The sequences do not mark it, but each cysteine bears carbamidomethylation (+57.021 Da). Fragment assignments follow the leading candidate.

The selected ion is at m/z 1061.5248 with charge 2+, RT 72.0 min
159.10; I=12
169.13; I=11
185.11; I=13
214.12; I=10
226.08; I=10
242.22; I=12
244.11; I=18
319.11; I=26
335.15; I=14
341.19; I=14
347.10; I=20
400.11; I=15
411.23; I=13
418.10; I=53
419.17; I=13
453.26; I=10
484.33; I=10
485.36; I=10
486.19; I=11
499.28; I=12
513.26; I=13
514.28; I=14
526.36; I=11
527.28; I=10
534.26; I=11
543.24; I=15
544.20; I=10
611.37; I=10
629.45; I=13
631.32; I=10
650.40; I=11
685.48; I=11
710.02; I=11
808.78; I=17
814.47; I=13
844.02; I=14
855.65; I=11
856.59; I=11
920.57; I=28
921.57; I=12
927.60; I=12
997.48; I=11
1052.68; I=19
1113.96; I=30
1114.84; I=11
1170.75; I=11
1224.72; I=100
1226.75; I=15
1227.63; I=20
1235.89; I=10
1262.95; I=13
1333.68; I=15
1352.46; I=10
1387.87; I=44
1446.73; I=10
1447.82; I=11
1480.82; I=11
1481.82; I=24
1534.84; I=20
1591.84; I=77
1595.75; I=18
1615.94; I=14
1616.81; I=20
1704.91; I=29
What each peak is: 185.11 (y1), 499.28 (y3), 814.47 (y6), 927.60 (y7), 1224.72 (y10), 1387.87 (y11), 1534.84 (y12), 1591.84 (y13), 1704.91 (y14), 347.10 (b2), 418.10 (b3), 400.11 (b3-18), 513.26 (b4-18), 319.11 (a2), 1052.68 (prec-18^2), 159.10 (imm. W), 419.17 (b3 13C)
Assignment: CWALGFYPAEITLTWQR[+10.0083] - 0.99
PTMs: a heavy SILAC label on R17; Elemental formula: C94[13C]6H142N20[15N]4O25S; Calculated mass: 2121.0381 Da; Mass error: -1.5 ppm; Matched intensity: 44%; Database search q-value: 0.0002; Observed mass: 2121.035 Da; Order taken from the database: C1-W2, P8-E10, T12-T14, W15-Q16

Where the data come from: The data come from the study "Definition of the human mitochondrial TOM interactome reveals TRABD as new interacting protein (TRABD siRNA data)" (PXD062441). Source organism: Homo sapiens. Sample details: strain: HEK293 Flp-In T-REx; material: whole cell lysate; medium: SILAC DMEM high glucose with 10% dialyzed FBS; time: 72 h after siRNA transfection; silac mix: TRABD siRNA versus non-targeting siRNA. Protease for the digest: trypsin. Acquired on Orbitrap Ascend with HCD. MS2 resolution: low (0.5 m/z tolerance).